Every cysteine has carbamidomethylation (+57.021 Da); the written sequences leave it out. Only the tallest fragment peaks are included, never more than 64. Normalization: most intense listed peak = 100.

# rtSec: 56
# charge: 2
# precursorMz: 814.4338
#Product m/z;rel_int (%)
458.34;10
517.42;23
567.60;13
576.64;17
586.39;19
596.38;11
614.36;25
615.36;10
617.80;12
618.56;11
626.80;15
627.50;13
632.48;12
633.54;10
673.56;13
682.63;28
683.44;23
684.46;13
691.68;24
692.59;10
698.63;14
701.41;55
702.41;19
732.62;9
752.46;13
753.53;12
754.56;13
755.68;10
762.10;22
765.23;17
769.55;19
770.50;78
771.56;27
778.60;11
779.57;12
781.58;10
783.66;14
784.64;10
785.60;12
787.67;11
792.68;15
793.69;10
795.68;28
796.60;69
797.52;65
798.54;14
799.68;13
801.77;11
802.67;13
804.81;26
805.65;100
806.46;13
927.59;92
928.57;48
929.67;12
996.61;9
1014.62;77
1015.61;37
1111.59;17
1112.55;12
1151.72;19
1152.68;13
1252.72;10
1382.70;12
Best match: VFQ(+0.98)THSPVVDSIAVK
Estimated probability: 0.98
Molecular formula: C74H118N18O23
Mass error: -5.3 ppm
Explained intensity: 42%
Cleavages seen: 7 of 14
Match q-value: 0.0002
Measured neutral mass: 1626.853 Da
Annotated peaks: 805.65 precursor-H2O++, 927.59 y9, 1014.62 y10, 701.41 b6, 928.57 y9 isotope, 1015.61 y10 isotope, 614.36 b5, 517.42 y5, 702.41 b6 isotope, 1151.72 y11, 586.39 a5, 1111.59 b10, 1152.68 y11 isotope, 1112.55 b10 isotope, 632.48 y6, 1382.70 b13, 596.38 b5-H2O, 1252.72 y12, 996.61 b9

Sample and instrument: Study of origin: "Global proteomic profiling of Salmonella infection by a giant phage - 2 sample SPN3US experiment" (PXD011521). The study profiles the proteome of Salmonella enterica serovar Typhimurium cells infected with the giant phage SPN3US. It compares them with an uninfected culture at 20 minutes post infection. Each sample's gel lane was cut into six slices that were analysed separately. Protease for the digest: trypsin. The instrument in this experiment was LTQ Orbitrap Velos. The fragment scans are low resolution (about ±0.5 m/z).